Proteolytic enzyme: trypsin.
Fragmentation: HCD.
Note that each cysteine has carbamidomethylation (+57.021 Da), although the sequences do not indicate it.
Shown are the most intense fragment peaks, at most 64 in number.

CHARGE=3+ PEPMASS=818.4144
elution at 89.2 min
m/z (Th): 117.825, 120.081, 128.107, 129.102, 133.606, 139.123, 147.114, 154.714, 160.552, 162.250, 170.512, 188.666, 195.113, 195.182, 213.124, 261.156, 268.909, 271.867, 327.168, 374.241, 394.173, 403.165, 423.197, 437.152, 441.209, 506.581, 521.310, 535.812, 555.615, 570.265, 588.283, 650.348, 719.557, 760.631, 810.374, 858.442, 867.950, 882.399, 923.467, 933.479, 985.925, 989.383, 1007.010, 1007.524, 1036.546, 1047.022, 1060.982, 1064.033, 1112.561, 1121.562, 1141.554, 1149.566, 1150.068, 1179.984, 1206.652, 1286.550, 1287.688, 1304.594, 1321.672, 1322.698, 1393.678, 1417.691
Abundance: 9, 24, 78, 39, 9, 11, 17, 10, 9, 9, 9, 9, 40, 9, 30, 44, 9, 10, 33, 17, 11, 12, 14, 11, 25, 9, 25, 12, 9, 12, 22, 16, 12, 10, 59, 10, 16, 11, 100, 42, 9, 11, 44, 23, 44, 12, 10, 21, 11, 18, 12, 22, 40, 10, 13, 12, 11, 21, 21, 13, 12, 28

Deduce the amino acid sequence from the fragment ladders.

A precursor at m/z 818.4144 with charge 3+ means a neutral mass of 2452.221 Da.

y ions read from the C-terminal end; the starting point is water plus a proton (19.018):
y1 147.114: +128.096 = K
y2 261.156: +114.042 = N
y3 374.241: +113.085 = L/I
y4 521.310: +147.069 = F
y5 650.348: +129.038 = E
y6 810.374: +160.026 = C(+57.02)
y7 923.467: +113.093 = L/I
y8 1036.546: +113.079 = L/I
y10 1206.652: +170.106 = a mass that would fit A + V, or G + L/I
y11 1321.672: +115.020 = D
From the end of the y ladder to the whole peptide (MH+): 1131.56 = an unread stretch

b series, read from the N-terminus, starting from a proton (1.007):
b 213.124: +212.117 = an unread stretch
b 327.168: +114.044 = N
b 441.209: +114.041 = N
b 588.283: +147.074 = F
b 1304.594: +716.311 = an unread stretch
b 1417.691: +113.097 = L/I

From b 588.283, y 1321.672 and the neutral mass: 544.28 = an unread stretch
From b 1304.594, y 1206.652 and the neutral mass: 57.01 = G

Combined: [212.117]NNF[544.28]DGLLLCEFLNK. These steps give only the mass of each gap. L stands for leucine or isoleucine, which have the same mass.

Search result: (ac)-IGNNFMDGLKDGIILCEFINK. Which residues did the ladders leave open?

(ac)-IG accounts for the 212.117 gap (calc. 212.116).
MDGLK accounts for the 544.28 gap (calc. 544.268).
Whole peptide: calculated 2452.213 Da, measured 2452.221.

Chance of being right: 0.99
Annotated peaks: 923.47 -> y7, 128.11 -> a1, 810.37 -> y6, 1007.01 -> y17(2+), 1036.55 -> y8, 261.16 -> y2, 933.48 -> y16(2+), 1150.07 -> y20(2+) isotope, 195.11 -> b2-H2O, 129.10 -> y1-H2O, 327.17 -> b3, 213.12 -> b2, 1417.69 -> b13, 521.31 -> y4, 441.21 -> b4, 120.08 -> imm. F, 588.28 -> b5, 1149.57 -> y20(2+), 1321.67 -> y11, 1064.03 -> y18(2+), 1304.59 -> b12, 147.11 -> y1, 374.24 -> y3, 867.95 -> y15(2+), 650.35 -> y5, 423.20 -> b4-H2O, 1206.65 -> y10, 570.27 -> b5-H2O, 403.17 -> int. LCE, 1112.56 -> y19-NH3(2+), 437.15 -> int. CEF